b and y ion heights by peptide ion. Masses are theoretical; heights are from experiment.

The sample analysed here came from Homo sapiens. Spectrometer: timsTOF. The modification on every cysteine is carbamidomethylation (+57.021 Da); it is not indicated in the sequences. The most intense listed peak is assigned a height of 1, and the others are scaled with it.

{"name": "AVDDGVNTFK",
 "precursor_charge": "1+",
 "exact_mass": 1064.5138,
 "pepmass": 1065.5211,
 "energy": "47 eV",
 "masses": [458.188,509.272,557.257,665.362,671.299,772.347,780.389,895.416,919.416],
 "heights": [0.534,0.446,1.000,0.311,0.342,0.104,0.238,0.275,0.357],
 "label": ["b5","y4","b6","y6","b7","b8","y7","y8","b9"]}

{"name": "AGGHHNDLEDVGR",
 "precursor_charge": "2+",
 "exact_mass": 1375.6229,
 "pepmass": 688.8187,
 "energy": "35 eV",
 "masses": [323.146,460.205,574.248,689.275,917.432,931.402,1054.491],
 "heights": [0.851,0.955,0.672,1.000,0.731,0.791,0.612],
 "label": ["b4","b5","b6","b7","y8","b9","y9"]}

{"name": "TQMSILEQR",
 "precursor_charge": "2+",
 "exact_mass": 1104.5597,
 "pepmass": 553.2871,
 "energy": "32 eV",
 "masses": [303.178,361.154,432.220,448.186,545.304,561.270,658.388,674.354,745.420,876.461],
 "heights": [0.855,0.353,0.257,0.241,0.866,0.273,0.332,0.305,0.690,1.000],
 "label": ["y2","b3","y3","b4","y4","b5","y5","b6","y6","y7"]}

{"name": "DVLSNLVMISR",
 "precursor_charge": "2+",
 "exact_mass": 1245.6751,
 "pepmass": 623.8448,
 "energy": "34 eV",
 "masses": [328.187,415.219,506.276,605.344,642.346,718.428,832.471,919.503,1032.587],
 "heights": [0.901,0.827,1.000,0.716,0.790,0.654,0.629,0.790,0.605],
 "label": ["b3","b4","y4","y5","b6","y6","y7","y8","y9"]}

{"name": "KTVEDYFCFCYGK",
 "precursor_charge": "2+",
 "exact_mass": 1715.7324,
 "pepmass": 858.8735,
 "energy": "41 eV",
 "masses": [230.150,329.218,367.198,458.261,527.228,573.288,674.297,736.351,834.327,883.420,981.396,1043.450,1144.459,1190.519,1259.486,1388.529],
 "heights": [0.954,0.815,0.694,0.333,0.611,0.500,1.000,0.194,0.093,0.648,0.796,0.241,0.519,0.565,0.306,0.083],
 "label": ["b2","b3","y3","b4","y4","b5","y5","b6","y6","b7","y7","b8","y8","b9","y9","y10"]}

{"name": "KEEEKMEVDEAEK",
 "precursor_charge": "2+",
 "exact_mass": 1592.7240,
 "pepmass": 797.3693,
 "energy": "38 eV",
 "masses": [347.193,476.235,516.230,644.325,690.330,775.365,819.373,904.408,1003.477,1118.503,1247.546,1318.583],
 "heights": [0.679,0.383,0.494,0.136,0.420,0.704,0.876,0.469,0.629,0.753,1.000,0.667],
 "label": ["y3","y4","b4","b5","y6","b6","y7","b7","b8","b9","b10","b11"]}

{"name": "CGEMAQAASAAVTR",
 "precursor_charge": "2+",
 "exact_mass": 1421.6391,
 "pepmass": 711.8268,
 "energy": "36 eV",
 "masses": [347.102,478.142,604.341,675.378,677.238,746.416,874.474,945.511,1048.419],
 "heights": [1.000,0.698,0.364,0.279,0.512,0.667,0.155,0.721,0.078],
 "label": ["b3","b4","y6","y7","b6","y8","y9","y10","b11"]}

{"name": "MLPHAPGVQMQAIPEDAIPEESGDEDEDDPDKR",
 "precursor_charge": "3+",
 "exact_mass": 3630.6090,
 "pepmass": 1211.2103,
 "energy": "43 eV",
 "masses": [303.214,479.243,515.294,550.281,617.247,631.313,647.333,689.274,736.381,803.423,866.843,893.934,1129.464,1285.554,1379.620],
 "heights": [0.608,0.512,0.920,0.208,0.832,0.568,0.240,0.552,0.696,0.200,1.000,0.416,0.688,0.376,0.576],
 "label": ["y2","b4","y4","b5","y10(2+)","b12(2+)","b6","y12(2+)","b14(2+)","b8","y15(2+)","b17(2+)","y20(2+)","y23(2+)","b26(2+)"]}